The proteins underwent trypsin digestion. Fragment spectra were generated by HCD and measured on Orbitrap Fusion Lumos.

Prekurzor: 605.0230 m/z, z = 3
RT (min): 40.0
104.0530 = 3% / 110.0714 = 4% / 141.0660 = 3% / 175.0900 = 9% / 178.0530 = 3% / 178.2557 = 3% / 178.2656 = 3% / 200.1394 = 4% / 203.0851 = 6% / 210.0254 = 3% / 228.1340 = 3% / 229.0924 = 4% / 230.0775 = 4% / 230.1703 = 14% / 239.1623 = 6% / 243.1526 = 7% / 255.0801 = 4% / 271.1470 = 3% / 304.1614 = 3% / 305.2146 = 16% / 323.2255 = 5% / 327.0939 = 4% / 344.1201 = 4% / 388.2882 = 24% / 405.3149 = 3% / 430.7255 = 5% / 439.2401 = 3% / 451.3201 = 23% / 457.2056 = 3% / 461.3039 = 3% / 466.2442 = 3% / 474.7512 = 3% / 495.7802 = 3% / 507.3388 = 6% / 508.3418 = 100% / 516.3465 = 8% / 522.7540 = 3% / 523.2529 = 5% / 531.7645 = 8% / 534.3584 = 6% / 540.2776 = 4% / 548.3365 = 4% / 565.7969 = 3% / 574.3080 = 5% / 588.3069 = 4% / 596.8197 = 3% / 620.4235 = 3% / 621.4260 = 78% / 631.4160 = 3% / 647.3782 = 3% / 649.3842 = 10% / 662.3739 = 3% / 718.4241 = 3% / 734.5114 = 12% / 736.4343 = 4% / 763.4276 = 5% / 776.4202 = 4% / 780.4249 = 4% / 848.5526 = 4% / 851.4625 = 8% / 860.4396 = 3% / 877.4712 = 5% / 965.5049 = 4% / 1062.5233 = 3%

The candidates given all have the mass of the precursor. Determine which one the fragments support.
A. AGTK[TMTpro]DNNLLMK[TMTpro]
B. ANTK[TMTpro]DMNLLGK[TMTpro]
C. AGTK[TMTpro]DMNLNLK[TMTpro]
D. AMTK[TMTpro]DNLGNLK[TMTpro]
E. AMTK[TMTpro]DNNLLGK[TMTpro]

E: AMTK[TMTpro]DNNLLGK[TMTpro].

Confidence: very high
Peak labels: 508.3418 = y2; 621.4260 = y3; 451.3201 = y1; 305.2146 = whole tag; 734.5114 = y4; 649.3842 = int TK[TMTpro]D; 175.0900 = a2; 531.7645 = b7-NH3^2+; 851.4625 = b5; 516.3465 = int TK[TMTpro]-H2O; 203.0851 = b2; 534.3584 = int TK[TMTpro]; 763.4276 = int TK[TMTpro]DN; 848.5526 = y5; 230.0775 = int DN; 736.4343 = b4; 540.2776 = b7^2+; 200.1394 = int NL-CO; 588.3069 = b8-NH3^2+; 344.1201 = int DNN; 965.5049 = b6; 548.3365 = int K[TMTpro]D; 780.4249 = int MTK[TMTpro]D; 229.0924 = int NN; 776.4202 = int K[TMTpro]DNN; 596.8197 = b8^2+; 718.4241 = b4-H2O; 457.2056 = int DNNL; 104.0530 = immonium M; 228.1340 = int NL; 1062.5233 = b7-NH3